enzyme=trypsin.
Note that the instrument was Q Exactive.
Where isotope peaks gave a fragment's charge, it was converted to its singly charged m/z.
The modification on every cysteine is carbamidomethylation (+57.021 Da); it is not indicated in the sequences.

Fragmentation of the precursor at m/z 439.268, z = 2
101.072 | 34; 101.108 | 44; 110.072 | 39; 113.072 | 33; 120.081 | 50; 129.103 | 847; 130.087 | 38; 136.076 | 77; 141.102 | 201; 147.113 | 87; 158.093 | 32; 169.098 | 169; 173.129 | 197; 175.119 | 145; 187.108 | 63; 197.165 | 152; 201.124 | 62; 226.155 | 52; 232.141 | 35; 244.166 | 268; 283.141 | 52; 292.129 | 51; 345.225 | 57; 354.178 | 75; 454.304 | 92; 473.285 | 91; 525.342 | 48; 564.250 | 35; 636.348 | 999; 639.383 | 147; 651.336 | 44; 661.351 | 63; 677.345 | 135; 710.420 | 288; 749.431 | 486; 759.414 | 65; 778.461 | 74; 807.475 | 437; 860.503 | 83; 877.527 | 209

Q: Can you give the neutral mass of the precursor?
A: 876.521 Da, calculated as (m/z − 1.00728) × 2.

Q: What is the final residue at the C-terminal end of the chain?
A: The residue is arginine (R).

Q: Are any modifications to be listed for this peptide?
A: No, none.

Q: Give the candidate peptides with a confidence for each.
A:
  KIYQLGR (0.99)

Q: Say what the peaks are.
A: Imm-Q at 101.07; a1 at 101.11; Imm-Y at 136.08; y1-17 at 158.09; y1 at 175.12; y2 at 232.14; y3 at 345.23; y4 at 473.29; y5 at 636.35; y6 at 749.43; precursor at 877.53

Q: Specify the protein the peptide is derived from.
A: Ribosomal protein L3, putative (Tb04.2L9.1330, Q581Q2), residues 337 to 343 (shared; other genes: 1).

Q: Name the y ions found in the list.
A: y1, y2, y3, y4, y5 and y6.